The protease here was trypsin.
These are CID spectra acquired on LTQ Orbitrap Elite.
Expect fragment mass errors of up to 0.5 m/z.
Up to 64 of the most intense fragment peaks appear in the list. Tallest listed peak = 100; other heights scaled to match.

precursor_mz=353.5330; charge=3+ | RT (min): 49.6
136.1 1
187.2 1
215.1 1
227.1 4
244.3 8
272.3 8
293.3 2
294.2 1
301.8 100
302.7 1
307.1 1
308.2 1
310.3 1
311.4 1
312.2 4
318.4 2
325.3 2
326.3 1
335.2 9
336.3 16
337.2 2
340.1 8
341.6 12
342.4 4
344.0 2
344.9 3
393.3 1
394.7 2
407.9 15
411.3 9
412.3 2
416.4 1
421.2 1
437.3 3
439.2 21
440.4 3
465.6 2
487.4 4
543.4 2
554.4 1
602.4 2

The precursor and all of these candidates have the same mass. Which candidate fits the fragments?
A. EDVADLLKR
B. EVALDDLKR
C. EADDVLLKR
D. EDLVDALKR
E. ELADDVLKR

D, namely EDLVDALKR.

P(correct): 99%
Fragment matches: 487.4 (y(4)+), 244.3 (y(4)++), 602.4 (y(5)+), 301.8 (y(5)++), 407.9 (y(7)++), 272.3 (y(7)+++), 227.1 (b(2)-H2O+), 340.1 (b(3)-H2O+), 439.2 (b(4)-H2O+), 440.4 (b(4)-H2O+ M+1)